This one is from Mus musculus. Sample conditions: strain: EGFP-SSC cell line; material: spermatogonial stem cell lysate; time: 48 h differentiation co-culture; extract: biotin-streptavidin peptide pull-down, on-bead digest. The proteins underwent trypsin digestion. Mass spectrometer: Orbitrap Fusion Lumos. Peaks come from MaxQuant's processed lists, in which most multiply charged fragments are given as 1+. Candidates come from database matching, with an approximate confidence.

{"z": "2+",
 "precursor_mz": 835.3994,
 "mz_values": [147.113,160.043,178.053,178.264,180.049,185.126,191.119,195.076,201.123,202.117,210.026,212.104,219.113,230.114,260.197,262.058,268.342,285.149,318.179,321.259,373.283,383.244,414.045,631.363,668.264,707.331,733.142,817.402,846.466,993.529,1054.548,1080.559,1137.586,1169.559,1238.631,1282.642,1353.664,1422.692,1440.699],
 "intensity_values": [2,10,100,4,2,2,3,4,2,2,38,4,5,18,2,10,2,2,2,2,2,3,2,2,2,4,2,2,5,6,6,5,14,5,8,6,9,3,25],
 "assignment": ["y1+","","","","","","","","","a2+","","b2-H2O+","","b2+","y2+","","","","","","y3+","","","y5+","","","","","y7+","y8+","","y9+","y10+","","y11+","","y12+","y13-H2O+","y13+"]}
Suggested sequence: TQSDTGSFSQEELLK (firm, 99%)
Mods: none
Chemical formula: C70H112N18O29
Theoretical neutral mass: 1668.7843 Da
Mass error: -0.0 ppm
Intensity explained: 33%
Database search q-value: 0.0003
Protein: Ribosomal RNA processing protein 1 homolog B (Rrp1b, Q91YK2)
Protein positions: 39-53
Taxon: Mus musculus
Measured neutral mass: 1668.784 Da